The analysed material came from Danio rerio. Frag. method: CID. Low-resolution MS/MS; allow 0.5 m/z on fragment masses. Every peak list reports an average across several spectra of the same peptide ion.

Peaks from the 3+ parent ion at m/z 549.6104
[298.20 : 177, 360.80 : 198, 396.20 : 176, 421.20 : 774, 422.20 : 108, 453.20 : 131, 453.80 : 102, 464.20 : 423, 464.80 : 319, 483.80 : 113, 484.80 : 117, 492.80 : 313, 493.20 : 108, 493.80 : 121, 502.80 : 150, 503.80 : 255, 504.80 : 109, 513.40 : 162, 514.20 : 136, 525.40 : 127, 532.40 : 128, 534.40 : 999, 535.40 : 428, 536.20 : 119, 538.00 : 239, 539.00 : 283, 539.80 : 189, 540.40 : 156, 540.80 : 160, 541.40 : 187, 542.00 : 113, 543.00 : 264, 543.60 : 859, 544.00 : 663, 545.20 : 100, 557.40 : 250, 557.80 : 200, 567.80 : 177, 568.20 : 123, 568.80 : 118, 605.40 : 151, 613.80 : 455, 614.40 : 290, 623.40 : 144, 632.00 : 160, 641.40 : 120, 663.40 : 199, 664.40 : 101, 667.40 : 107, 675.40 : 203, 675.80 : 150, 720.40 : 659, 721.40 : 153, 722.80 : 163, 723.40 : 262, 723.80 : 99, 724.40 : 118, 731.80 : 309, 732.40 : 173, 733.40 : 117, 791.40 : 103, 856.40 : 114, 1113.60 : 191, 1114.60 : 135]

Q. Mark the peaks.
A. 421.20 = y3; 534.40 = y4; 663.40 = y5; 720.40 = y6; 360.80 = y6++; 791.40 = y7; 396.20 = y7++; 453.20 = y8++; 503.80 = y9++; 567.80 = y10++; 632.00 = y11++; 675.40 = y12++; 731.80 = y13++; 298.20 = b3; 513.40 = b5; 641.40 = b6; 464.20 = b9++; 492.80 = b10++; 1113.60 = b11; 557.40 = b11++; 613.80 = b12++; 543.60 = precursor-H2O+++; 422.20 = y3 isotope; 535.40 = y4 isotope; 664.40 = y5 isotope; 721.40 = y6 isotope; 1114.60 = b11 isotope

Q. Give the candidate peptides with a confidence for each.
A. ALLSQQTNAGELNC[Carbamidomethyl]K
Probability correct: 99%
Other candidates: none found

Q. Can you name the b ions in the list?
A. b3, b5, b6, b9, b10, b11 and b12.

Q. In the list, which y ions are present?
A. y3, y4, y5, y6, y7, y8, y9, y10, y11, y12 and y13.

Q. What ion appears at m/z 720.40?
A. The identity of the m/z 720.40 peak is y6: the last 6 residues (GELNCK), charge 1+.

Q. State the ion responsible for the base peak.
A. mz=534.40; ion=y4; description=the last 4 residues (LNCK), charge 1+